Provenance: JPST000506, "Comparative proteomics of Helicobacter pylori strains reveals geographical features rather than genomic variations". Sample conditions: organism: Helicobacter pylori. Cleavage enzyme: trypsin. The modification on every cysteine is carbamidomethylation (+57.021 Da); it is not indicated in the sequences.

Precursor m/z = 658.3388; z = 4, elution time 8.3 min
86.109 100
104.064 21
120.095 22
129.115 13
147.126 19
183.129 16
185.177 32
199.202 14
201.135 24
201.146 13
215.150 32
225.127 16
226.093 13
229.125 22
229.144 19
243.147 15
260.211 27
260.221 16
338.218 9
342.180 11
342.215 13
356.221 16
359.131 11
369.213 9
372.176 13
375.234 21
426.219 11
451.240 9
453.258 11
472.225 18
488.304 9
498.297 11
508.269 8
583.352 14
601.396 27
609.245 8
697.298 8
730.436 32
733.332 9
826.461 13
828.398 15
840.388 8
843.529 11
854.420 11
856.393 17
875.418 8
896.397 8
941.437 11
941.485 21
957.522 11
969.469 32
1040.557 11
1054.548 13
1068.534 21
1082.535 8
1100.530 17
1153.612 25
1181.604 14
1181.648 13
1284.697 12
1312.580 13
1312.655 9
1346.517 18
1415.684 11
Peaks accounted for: 129.115 R immonium | 342.180 internal PML | 356.221 internal LEI | 375.234 y3 | 488.304 y4 | 508.269 y9^2+ | 601.396 y5 | 730.436 y6 | 826.461 y7-17 | 828.398 b15-17^2+ | 843.529 y7 | 941.485 y8-17 | 1040.557 a9 | 1054.548 y10-18 | 1068.534 b9 | 1181.648 b10 | 1284.697 a11 | 1312.655 b11
Matches:
#1 VIDENIRPMLMMDGGDLEILDIK | 90%
Formula: C113H192N28O37S3; Monoisotopic mass: 2629.3165 Da; Precursor error: +3.6 ppm; Explained intensity: 26%; Bond coverage: 9 of 22; Residues whose order the peaks leave open: V1-M9, M12-G14, G15-D16, D21-K23